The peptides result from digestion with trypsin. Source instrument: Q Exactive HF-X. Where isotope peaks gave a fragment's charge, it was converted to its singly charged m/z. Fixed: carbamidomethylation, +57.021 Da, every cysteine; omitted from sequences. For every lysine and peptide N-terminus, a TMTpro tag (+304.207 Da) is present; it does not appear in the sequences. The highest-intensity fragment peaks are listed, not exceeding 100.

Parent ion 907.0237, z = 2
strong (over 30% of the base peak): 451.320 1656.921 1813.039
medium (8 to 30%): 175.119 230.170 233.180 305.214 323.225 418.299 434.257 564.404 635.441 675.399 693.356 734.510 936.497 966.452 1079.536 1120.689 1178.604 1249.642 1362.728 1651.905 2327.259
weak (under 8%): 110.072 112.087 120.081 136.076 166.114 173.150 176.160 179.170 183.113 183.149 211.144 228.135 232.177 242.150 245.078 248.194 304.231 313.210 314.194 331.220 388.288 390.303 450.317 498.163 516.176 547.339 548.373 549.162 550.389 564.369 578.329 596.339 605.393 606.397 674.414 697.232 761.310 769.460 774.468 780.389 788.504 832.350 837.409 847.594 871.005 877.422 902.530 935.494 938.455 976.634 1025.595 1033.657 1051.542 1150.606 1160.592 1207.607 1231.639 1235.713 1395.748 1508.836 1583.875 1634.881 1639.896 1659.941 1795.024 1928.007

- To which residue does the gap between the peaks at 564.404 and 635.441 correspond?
  The step is 71.037; alanine (A) has residue mass 71.037 and matches it.

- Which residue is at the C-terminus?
  K, that is, lysine.

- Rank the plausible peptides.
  {"LCDSGELVAIK": "near certain"}

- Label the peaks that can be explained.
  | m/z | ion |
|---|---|
| 1813.039 | prec |
| 451.320 | y1 |
| 1178.604 | b8 |
| 635.441 | y3 |
| 1079.536 | b7 |
| 966.452 | b6 |
| 1249.642 | b9 |
| 418.299 | b1 |
| 693.356 | b3 |
| 564.404 | y2 |
| 1362.728 | b10 |
| 305.214 | intact tag |
| 734.510 | y4 |
| 1120.689 | y8 |
| 390.303 | a1 |
| 847.594 | y5 |
| 1395.748 | y10 |
| 1033.657 | y7 |
| 780.389 | b4 |
| 578.329 | b2 |
| 837.409 | b5 |
| 938.455 | a6 |
| 1051.542 | a7 |
| 1150.606 | a8 |
| 1235.713 | y9 |
| 976.634 | y6 |
| 1160.592 | b8-18 |
| 1231.639 | b9-18 |

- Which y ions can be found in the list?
  y1, y2, y3, y4, y5, y6, y7, y8, y9 and y10.

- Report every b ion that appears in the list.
  b1, b2, b3, b4, b5, b6, b7, b8, b9 and b10.